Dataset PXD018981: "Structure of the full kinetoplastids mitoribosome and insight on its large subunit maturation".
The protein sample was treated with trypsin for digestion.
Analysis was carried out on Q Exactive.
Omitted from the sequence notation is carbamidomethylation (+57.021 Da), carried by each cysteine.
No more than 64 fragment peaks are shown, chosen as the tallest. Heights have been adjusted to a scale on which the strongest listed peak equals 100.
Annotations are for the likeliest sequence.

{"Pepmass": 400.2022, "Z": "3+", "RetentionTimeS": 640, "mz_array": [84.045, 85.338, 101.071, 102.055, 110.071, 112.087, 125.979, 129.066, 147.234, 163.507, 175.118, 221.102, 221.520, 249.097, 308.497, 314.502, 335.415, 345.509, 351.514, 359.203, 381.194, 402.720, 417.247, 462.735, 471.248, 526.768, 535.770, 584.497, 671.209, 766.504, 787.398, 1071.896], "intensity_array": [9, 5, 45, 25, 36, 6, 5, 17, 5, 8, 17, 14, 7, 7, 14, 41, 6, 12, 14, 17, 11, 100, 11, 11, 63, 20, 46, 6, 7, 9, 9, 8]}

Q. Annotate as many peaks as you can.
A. {"imm E-H2O": 84.045, "a2": 101.071, "imm E": 102.055, "imm H": 110.071, "imm R-NH3": 112.087, "b2": 129.066, "y1": 175.118, "y8^3": 314.502, "y6^2": 359.203, "y10^3": 381.194, "y7^2": 402.720, "y3": 417.247, "y8-NH3^2": 462.735, "y8^2": 471.248, "y9-H2O^2": 526.768, "y9^2": 535.770, "y7-NH3": 787.398}

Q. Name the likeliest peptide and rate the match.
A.
1) GAEHSSGRIER (0.98)